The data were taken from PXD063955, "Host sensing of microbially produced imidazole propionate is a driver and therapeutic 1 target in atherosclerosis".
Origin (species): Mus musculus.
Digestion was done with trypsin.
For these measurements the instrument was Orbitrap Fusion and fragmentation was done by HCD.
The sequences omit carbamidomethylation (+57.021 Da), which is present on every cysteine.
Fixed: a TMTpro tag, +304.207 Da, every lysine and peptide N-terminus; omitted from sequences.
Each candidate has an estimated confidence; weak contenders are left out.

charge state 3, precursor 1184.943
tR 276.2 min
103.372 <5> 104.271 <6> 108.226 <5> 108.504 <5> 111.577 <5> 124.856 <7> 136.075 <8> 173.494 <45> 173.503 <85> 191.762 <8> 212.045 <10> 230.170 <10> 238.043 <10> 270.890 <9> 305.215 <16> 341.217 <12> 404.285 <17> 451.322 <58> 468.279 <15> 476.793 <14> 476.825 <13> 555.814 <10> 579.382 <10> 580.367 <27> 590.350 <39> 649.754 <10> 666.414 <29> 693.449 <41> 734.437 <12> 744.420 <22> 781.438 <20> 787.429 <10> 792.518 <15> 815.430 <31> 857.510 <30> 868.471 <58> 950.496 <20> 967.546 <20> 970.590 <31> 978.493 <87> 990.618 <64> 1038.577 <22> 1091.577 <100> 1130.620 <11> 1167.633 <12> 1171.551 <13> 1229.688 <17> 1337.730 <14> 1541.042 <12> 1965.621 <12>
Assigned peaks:
y1	451.322
y2	580.367
y3	693.449
y4	792.518
y6	990.618
b1	468.279
b4	815.430
b5	978.493
b6	1091.577
a4	787.429
a5	950.496
immonium Y	136.075
cleaved tag	305.215
Call: YFEAYLPQGTASSSNPSACLNPTVLEK (0.90)
Molecular formula: C146[13C]14H248N34[15N]4O50S | Calculated mass: 3551.8103 Da | Matched intensity: 42% | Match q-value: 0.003 | Source protein: 5-hydroxymethyl-dUMP N-hydrolase (Dnph1, Q80VJ3) | Taxon: Mus musculus | Observed mass: 3551.807 Da | Order taken from the database: F2-A4, P7-N21, P22-T23
Likely interfering peptide: VGEPGILCVDCSEAGPGTLGLEAVSDSGAK/3 at m/z 1185.28, with y3 579.382, b3 590.350, y4 666.414, b5 744.420, y5 781.438, b6 857.510, y6 868.471, y7 967.546, b7 970.590, y8 1038.577, b8 1130.620, b9 1229.688, y11 1337.730